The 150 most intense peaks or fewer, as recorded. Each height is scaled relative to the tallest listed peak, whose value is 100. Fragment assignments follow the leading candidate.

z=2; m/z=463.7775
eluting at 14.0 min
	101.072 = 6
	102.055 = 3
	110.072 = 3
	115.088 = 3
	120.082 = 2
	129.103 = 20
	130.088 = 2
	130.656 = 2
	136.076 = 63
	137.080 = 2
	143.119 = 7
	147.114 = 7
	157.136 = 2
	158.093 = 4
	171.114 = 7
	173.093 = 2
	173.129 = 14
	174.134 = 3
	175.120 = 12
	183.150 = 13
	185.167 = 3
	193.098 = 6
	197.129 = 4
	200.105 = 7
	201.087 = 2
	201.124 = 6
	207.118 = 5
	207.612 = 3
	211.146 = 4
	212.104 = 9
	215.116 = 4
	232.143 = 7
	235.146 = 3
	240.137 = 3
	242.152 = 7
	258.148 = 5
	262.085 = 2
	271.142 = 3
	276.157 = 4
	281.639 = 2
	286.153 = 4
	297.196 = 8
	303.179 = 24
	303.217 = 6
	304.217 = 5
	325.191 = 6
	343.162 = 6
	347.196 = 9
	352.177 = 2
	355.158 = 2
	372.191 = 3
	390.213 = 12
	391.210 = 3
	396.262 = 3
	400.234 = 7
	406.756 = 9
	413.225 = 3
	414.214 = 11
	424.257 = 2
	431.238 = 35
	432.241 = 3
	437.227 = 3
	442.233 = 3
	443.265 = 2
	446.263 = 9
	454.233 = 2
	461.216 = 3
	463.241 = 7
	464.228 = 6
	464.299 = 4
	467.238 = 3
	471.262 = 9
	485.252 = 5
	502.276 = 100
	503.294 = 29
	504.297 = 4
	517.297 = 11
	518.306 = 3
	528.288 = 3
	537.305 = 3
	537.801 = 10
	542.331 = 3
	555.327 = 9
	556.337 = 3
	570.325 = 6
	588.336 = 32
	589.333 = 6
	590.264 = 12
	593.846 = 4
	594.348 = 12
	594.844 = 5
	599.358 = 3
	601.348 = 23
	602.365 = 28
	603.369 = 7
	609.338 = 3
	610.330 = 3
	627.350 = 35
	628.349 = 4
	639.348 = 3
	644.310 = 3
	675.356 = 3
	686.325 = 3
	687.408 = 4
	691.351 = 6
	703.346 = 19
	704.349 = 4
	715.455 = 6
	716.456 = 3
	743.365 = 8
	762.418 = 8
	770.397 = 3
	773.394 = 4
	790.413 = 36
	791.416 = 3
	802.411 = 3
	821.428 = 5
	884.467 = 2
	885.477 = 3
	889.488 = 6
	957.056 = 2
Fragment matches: {"175.12": "y1+", "390.21": "y4+", "503.29": "y5+", "602.37": "y6+", "715.46": "y7+", "406.76": "y8++", "212.10": "b3+", "325.19": "b4+", "424.26": "b5+", "158.09": "y1-NH3+", "297.20": "a4+", "396.26": "a5+", "504.30": "y5+ isotope", "603.37": "y6+ isotope", "716.46": "y7+ isotope"}
Match: GGPIVIGSAR
Chance of being right: 90%
Alternative assignments: none found
Formula: C40H71N13O12 | Theoretical neutral mass: 925.5345 Da | Intensity explained: 14% | Source protein: FAD-dependent pyridine nucleotide-disulfide oxidoreductase (DEACI_0789, A0A8S0WHM5) | Measured neutral mass: 925.540 Da | Order taken from the database: G7-A9
Probable second peptide in the scan: KNEVVGYVAQAGR, 3+, precursor 464.25. Ions: y2+ 232.14, y3+ 303.18, b3+ 372.19, y4+ 431.24, b4+ 471.26, y5+ 502.28, b5+ 570.33, y6+ 601.35, b6+ 627.35, b7+ 790.41, y8+ 821.43, b8+ 889.49

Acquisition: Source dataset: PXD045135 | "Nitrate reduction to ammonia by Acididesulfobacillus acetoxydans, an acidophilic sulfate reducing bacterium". The sample was prepared from Acididesulfobacillus acetoxydans. Conditions of this sample: strain: DSM 29876; material: cells; medium: anoxic basal medium with glycerol and yeast extract; time: mid-exponential phase; treatment: nitrate as electron acceptor (20 mM nitrate). Enzyme: trypsin. Instrument and fragmentation method: Orbitrap Exploris 480, HCD.